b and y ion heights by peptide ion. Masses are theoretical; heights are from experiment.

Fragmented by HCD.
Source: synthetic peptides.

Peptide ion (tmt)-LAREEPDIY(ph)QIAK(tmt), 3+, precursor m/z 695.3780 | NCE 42
'285.700': 100 <b3 2+>
'343.254': 70 <b1>
'350.221': 90 <b4 2+>
'376.276': 360 <y1>
'414.291': 50 <b2>
'414.742': 240 <b5 2+>
'447.313': 560 <y2>
'463.269': 60 <b6 2+>
'520.782': 1000 <b7 2+>
'560.397': 230 <y3>
'570.393': 30 <b3>
'577.324': 110 <b8 2+>
'688.456': 100 <y4>
'698.839': 100 <b9 2+>
'762.868': 80 <b10 2+>
'828.478': 60 <b5>
'925.530': 20 <b6>
'931.485': 50 <y5>
'1040.557': 120 <b7>
'1044.569': 40 <y6>
'1153.641': 10 <b8>
'1256.649': 20 <y8>
'1396.671': 10 <b9>

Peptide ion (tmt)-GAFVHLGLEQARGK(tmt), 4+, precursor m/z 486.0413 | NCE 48
'120.081': 170 <imm(F)>
'287.192': 180 <b1>
'330.721': 20 <y4 2+>
'358.229': 870 <b2>
'371.216': 60 <b5 2+>
'376.276': 60 <y1>
'394.751': 60 <y5 2+>
'427.758': 10 <b6 2+>
'433.297': 220 <y2>
'456.269': 40 <b7 2+>
'459.272': 20 <y6 2+>
'505.297': 1000 <b3>
'515.814': 20 <y7 2+>
'544.325': 140 <y8 2+>
'600.867': 80 <y9 2+>
'604.366': 350 <b4>
'741.424': 10 <b5>
'1087.642': 10 <y8>

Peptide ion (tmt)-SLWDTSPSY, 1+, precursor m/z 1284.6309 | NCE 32
'269.113': 10 <y2>
'317.202': 170 <b1>
'366.166': 90 <y3>
'430.286': 330 <b2>
'453.198': 20 <y4>
'616.366': 210 <b3>
'731.393': 1000 <b4>
'832.440': 400 <b5>
'919.472': 470 <b6>
'1016.525': 10 <b7>
'1103.557': 50 <b8>

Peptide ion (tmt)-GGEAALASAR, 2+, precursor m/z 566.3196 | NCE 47
'175.119': 810 <y1>
'246.156': 110 <y2>
'287.192': 80 <b1>
'333.188': 80 <y3>
'344.213': 70 <b2>
'404.225': 80 <y4>
'473.256': 340 <b3>
'517.309': 70 <y5>
'544.293': 620 <b4>
'588.346': 90 <y6>
'615.330': 1000 <b5>
'659.383': 150 <y7>
'728.414': 260 <b6>
'788.426': 10 <y8>
'799.451': 90 <b7>
'845.448': 30 <y9>
'886.483': 20 <b8>

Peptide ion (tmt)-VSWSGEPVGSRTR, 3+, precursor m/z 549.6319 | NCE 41
'175.119': 360 <y1>
'260.154': 20 <y4 2+>
'276.167': 100 <y2>
'288.664': 60 <y5 2+>
'329.239': 320 <b1>
'338.198': 40 <y6 2+>
'386.725': 1000 <y7 2+>
'416.271': 380 <b2>
'432.268': 10 <y3>
'451.246': 30 <y8 2+>
'479.757': 50 <y9 2+>
'519.300': 70 <y4>
'523.273': 60 <y10 2+>
'576.321': 220 <y5>
'602.350': 250 <b3>
'659.829': 210 <y12 2+>
'675.390': 120 <y6>
'686.365': 50 <b11 2+>
'689.382': 290 <b4>
'736.888': 70 <b12 2+>
'746.403': 770 <b5>
'772.442': 270 <y7>
'875.446': 550 <b6>
'901.485': 20 <y8>
'958.506': 40 <y9>
'1045.538': 70 <y10>
'1215.621': 30 <b10>
'1231.618': 20 <y11>
'1318.650': 20 <y12>

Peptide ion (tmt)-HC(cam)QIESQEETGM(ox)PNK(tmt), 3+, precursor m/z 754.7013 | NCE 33
'294.189': 220 <y3 2+>
'328.163': 70 <b3 2+>
'367.229': 50 <b1>
'367.707': 40 <y4 2+>
'376.276': 110 <y1>
'384.705': 60 <b4 2+>
'449.226': 120 <b5 2+>
'490.319': 90 <y2>
'492.742': 60 <b6 2+>
'527.260': 30 <b2>
'556.771': 90 <b7 2+>
'587.371': 1000 <y3>
'621.293': 230 <b8 2+>
'655.318': 80 <b3>
'685.814': 150 <b9 2+>
'734.407': 40 <y4>
'736.338': 50 <b10 2+>
'764.849': 100 <b11 2+>
'768.402': 110 <b4>
'791.428': 90 <y5>
'838.366': 20 <b12 2+>
'892.476': 60 <y6>
'897.445': 140 <b5>
'984.477': 50 <b6>
'1021.519': 30 <y7>
'1112.536': 40 <b7>
'1150.561': 10 <y8>
'1241.578': 30 <b8>
'1370.621': 30 <b9>
'1528.690': 10 <b11>

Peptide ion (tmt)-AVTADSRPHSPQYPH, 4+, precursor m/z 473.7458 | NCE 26
'156.077': 270 <y1>
'253.130': 210 <y2>
'272.629': 10 <y4 2+>
'301.207': 70 <b1>
'321.156': 820 <y5 2+>
'364.672': 250 <y6 2+>
'388.882': 260 <b9 3+>
'400.276': 240 <b2>
'402.532': 1000 <y10 3+>
'416.193': 110 <y3>
'417.893': 400 <b10 3+>
'440.874': 20 <y11 3+>
'450.244': 30 <b11 3+>
'464.553': 50 <y12 3+>
'465.764': 60 <b7 2+>
'481.728': 10 <y8 2+>
'492.930': 180 <b12 3+>
'498.236': 40 <y13 3+>
'501.323': 150 <b3>
'514.290': 60 <b8 2+>
'544.251': 50 <y4>
'547.284': 100 <b13 3+>
'572.361': 40 <b4>
'579.635': 30 <b14 3+>
'582.820': 560 <b9 2+>
'603.294': 90 <y10 2+>
'626.336': 380 <b10 2+>
'641.304': 260 <y5>
'660.808': 160 <y11 2+>
'687.387': 530 <b5>
'696.326': 100 <y12 2+>
'728.336': 20 <y6>
'738.891': 50 <b12 2+>
'746.850': 20 <y13 2+>
'820.423': 40 <b13 2+>

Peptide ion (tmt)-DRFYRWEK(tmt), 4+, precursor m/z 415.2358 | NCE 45
'251.153': 570 <b2 2+>
'323.182': 90 <b5 3+>
'324.687': 110 <b3 2+>
'345.197': 650 <b1>
'346.202': 80 <y3 2+>
'376.276': 1000 <y1>
'385.208': 20 <b6 3+>
'406.219': 150 <b4 2+>
'424.253': 100 <y4 2+>
'428.223': 50 <b7 3+>
'438.582': 80 <y7 3+>
'484.269': 450 <b5 2+>
'505.318': 470 <y2>
'505.785': 230 <y5 2+>
'579.319': 180 <y6 2+>
'641.830': 50 <b7 2+>
'691.398': 170 <y3>
'811.430': 80 <b4>

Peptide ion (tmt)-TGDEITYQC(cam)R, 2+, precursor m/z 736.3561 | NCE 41
'175.119': 510 <y1>
'331.218': 170 <b1>
'335.150': 150 <y2>
'388.239': 80 <b2>
'463.208': 130 <y3>
'503.266': 880 <b3>
'626.271': 180 <y4>
'632.309': 1000 <b4>
'727.319': 220 <y5>
'745.393': 480 <b5>
'840.403': 250 <y6>
'846.441': 420 <b6>
'969.446': 580 <y7>
'1009.504': 80 <b7>
'1084.473': 60 <y8>
'1137.562': 40 <b8>
'1141.494': 190 <y9>

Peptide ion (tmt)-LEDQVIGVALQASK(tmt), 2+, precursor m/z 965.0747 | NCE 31
'343.254': 200 <b1>
'376.276': 230 <y1>
'463.308': 320 <y2>
'472.297': 230 <b2>
'534.345': 270 <y3>
'587.324': 1000 <b3>
'662.403': 280 <y4>
'715.382': 410 <b4>
'775.488': 230 <y5>
'814.451': 700 <b5>
'846.525': 570 <y6>
'927.535': 640 <b6>
'945.593': 160 <y7>
'984.556': 290 <b7>
'1002.615': 800 <y8>
'1083.625': 440 <b8>
'1115.699': 490 <y9>
'1154.662': 260 <b9>
'1214.767': 160 <y10>
'1267.746': 170 <b10>
'1342.826': 450 <y11>
'1395.804': 140 <b11>
'1457.853': 140 <y12>
'1466.842': 100 <b12>
'1553.874': 50 <b13>
'1586.895': 110 <y13>

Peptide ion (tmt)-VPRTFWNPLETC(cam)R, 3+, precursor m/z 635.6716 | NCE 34
'175.119': 529 <y1>
'291.700': 206 <b3 2+>
'329.239': 412 <b1>
'335.150': 88 <y2>
'342.224': 59 <b4 2+>
'388.192': 323 <y6 2+>
'415.758': 88 <b5 2+>
'436.197': 471 <y3>
'445.213': 29 <y7 2+>
'508.798': 118 <b6 2+>
'565.240': 235 <y4>
'565.819': 1000 <b7 2+>
'614.345': 353 <b8 2+>
'670.887': 353 <b9 2+>
'678.324': 177 <y5>
'735.409': 706 <b10 2+>
'775.377': 735 <y6>
'785.933': 206 <b11 2+>
'788.888': 382 <y12 2+>
'865.948': 118 <b12 2+>
'889.420': 206 <y7>
'1075.499': 59 <y8>
'1130.631': 59 <b7>
'1323.615': 29 <y10>

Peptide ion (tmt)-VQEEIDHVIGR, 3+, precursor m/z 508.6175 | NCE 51
'175.119': 612 <y1>
'232.140': 284 <y2>
'291.180': 45 <y5 2+>
'329.239': 1000 <b1>
'345.224': 552 <y3>
'444.293': 478 <y4>
'457.297': 955 <b2>
'581.352': 299 <y5>
'586.340': 657 <b3>
'696.379': 60 <y6>
'715.382': 313 <b4>
'828.466': 30 <b5>
'943.493': 75 <b6>

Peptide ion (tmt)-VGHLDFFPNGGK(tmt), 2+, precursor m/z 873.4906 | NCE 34
'329.239': 240 <b1>
'376.276': 120 <y1>
'386.260': 170 <b2>
'433.297': 80 <y2>
'490.319': 150 <y3>
'523.319': 330 <b3>
'604.362': 50 <y4>
'636.403': 200 <b4>
'680.864': 40 <y10 2+>
'701.414': 1000 <y5>
'709.375': 70 <y11 2+>
'751.430': 670 <b5>
'848.483': 270 <y6>
'898.498': 250 <b6>
'995.551': 370 <y7>
'1045.567': 310 <b7>
'1110.578': 230 <y8>
'1223.662': 140 <y9>
'1256.662': 40 <b9>
'1313.684': 20 <b10>
'1360.721': 40 <y10>
'1370.705': 20 <b11>
'1417.743': 120 <y11>